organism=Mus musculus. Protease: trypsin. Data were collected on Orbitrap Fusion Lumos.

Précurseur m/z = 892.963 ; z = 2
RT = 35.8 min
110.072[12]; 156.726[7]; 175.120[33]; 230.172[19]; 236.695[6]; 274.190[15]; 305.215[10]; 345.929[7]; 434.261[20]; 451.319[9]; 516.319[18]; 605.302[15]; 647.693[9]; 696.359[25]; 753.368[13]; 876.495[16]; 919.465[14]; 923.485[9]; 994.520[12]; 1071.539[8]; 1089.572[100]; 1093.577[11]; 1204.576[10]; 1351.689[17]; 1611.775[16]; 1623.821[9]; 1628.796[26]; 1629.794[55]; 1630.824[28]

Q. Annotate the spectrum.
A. 175.120 is y1, 605.302 is y7, 919.465 is y11, 1089.572 is y13, 434.261 is b1, 696.359 is b3, 923.485 is b6, 994.520 is b7, 1351.689 is b12, 305.215 is cleaved tag

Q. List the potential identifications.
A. [TMTpro]-EFDGIGAVSGGGATSR (confident, 99%)

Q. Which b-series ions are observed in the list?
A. b1, b3, b6, b7 and b12.

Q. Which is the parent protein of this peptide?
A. Galactocerebrosidase (Galc, P54818), residues 54 to 69.

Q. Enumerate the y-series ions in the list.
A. y1, y7, y11 and y13.